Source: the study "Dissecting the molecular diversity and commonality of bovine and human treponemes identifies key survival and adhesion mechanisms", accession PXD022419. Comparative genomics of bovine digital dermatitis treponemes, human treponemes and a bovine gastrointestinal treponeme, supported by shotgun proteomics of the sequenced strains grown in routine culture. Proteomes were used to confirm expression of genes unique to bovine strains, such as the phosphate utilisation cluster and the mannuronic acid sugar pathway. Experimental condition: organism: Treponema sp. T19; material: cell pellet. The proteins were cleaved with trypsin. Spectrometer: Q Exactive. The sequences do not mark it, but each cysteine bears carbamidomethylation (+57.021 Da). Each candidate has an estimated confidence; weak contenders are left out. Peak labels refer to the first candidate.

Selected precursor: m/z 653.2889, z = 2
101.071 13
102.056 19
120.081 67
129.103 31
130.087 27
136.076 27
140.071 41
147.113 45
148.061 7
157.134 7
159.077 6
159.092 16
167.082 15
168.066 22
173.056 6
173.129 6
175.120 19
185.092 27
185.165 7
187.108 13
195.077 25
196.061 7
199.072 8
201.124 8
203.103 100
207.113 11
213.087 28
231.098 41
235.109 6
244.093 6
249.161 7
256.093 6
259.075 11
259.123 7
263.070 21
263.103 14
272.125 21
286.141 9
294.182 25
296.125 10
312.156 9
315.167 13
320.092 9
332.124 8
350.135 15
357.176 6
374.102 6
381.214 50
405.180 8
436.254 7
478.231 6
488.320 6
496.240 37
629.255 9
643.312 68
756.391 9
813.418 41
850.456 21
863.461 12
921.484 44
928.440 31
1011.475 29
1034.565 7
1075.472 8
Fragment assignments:
y1 +K 147.113
y2 +F 294.182
y3 +S 381.214
y4 +D 496.240
y5 +F 643.312
y6 +I 756.391
y7 +G 813.418
y8 +D 928.440
y9 +M(ox) 1075.472
b2 +TE 231.098
y1-H2O 129.103
y1-NH3 130.087
y4-H2O 478.231
y9-CH4SO 1011.475
b2-H2O 213.087
a2 203.103
a3 350.135
DG internal 173.056
SF-CO internal 207.113
SF internal 235.109
M(ox)D internal 263.070
FD internal 263.103
DGI internal 286.141
M(ox)DG internal 320.092
immonium E 102.056
immonium F 120.081
Ranked matches:
  TEM(ox)DGIFDSFK (prob. 99%)
Modifications: oxidation on M3; Molecular formula: C57H84N12O21S; Error: +2.9 ppm; Share of listed intensity explained: 60%; From protein: Outer membrane protein assembly factor BamA (HMPREF9195_01345, A0AA87NRY2); Location: 46-56; Observed mass: 1304.563 Da